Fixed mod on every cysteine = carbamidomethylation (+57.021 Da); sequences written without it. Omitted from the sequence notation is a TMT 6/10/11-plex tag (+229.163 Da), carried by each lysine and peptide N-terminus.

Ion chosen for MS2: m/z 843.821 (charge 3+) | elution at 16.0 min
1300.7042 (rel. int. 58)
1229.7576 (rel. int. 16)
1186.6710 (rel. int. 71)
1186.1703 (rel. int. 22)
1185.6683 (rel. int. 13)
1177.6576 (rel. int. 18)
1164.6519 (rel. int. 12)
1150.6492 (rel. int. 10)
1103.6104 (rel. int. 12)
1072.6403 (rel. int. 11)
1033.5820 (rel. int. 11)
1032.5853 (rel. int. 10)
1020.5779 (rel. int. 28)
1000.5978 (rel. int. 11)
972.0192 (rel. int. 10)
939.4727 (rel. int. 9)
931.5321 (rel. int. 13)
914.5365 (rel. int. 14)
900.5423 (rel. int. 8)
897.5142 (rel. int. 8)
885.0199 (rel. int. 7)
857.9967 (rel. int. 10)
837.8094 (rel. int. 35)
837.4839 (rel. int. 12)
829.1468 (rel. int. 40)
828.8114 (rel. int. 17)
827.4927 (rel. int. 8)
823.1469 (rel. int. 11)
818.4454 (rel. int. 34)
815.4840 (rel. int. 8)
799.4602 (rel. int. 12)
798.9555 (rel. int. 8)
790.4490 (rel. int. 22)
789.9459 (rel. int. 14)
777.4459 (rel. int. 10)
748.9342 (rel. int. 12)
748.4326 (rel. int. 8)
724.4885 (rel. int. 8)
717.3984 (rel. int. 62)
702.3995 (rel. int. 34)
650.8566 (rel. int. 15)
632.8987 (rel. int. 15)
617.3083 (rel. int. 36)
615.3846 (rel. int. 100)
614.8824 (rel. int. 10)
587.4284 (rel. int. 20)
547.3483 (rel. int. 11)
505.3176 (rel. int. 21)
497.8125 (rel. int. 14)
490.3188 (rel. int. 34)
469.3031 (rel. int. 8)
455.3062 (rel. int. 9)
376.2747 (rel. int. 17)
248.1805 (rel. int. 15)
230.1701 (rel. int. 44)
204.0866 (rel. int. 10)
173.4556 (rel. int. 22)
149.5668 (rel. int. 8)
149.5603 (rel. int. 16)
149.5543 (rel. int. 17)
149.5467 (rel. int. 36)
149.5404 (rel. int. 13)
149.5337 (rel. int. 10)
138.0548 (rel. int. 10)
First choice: KHFEANN[Deamidated]GKLPDNK (0.98)
PTMs: deamidation on N7; Intensity explained: 35%; From protein: Leucine--tRNA ligase, cytoplasmic (LARS1, Q9P2J5); Residues: 957-970; Order not fixed by the main ion series: F3-E4, A5-N6, G8-K9, P11-D12
Explained peaks:
mz,ion
376.27,y1
490.32,y2
702.40,y4
815.48,y5
1229.76,y7
615.38,y7++
972.02,y13++
587.43,b1
724.49,b2
1000.60,b4
1185.67,b6
1300.70,b7
650.86,b7++
858.00,b9++
914.54,b10++
1020.58,b12++
230.17,whole tag

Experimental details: The sample was taken from Homo sapiens. Cleaved with trypsin. Acquired on Orbitrap Fusion with HCD.